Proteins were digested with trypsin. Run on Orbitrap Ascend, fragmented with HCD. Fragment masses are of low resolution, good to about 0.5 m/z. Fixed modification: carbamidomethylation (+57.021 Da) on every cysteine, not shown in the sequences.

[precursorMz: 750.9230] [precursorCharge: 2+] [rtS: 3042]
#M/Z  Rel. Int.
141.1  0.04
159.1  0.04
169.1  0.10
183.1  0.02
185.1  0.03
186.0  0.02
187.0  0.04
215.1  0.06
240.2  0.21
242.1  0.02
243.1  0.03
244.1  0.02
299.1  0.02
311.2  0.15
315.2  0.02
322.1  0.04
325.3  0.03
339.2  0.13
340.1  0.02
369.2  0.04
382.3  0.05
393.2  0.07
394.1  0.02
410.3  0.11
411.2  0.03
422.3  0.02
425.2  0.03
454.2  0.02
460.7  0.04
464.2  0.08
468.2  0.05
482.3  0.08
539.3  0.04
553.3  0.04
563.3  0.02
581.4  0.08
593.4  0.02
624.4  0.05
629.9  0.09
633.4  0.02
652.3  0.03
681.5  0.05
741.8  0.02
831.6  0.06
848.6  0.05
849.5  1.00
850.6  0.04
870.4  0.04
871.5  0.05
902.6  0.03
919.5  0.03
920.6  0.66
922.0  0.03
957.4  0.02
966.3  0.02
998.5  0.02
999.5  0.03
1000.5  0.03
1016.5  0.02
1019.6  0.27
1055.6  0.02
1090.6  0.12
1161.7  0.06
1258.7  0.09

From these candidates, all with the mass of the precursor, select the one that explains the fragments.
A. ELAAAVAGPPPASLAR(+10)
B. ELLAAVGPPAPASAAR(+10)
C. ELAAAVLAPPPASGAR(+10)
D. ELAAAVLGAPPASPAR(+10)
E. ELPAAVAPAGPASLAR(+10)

E, peptide ELPAAVAPAGPASLAR(+10).

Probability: 0.99
Peak identities: 849.5 is y9, 920.6 is y10, 1019.6 is y11, 1090.6 is y12, 1258.7 is y14, 629.9 is y14^2, 464.2 is b5-18, 482.3 is b5, 581.4 is b6, 393.2 is b4-18, 215.1 is a2, 1161.7 is y13, 681.5 is y7, 850.6 is y9 iso1, 553.3 is a6, 369.2 is y3, 185.1 is y1, 243.1 is b2, 652.3 is b7, 411.2 is b4, 902.6 is y10-18, 394.1 is b4-18 iso1, 563.3 is b6-18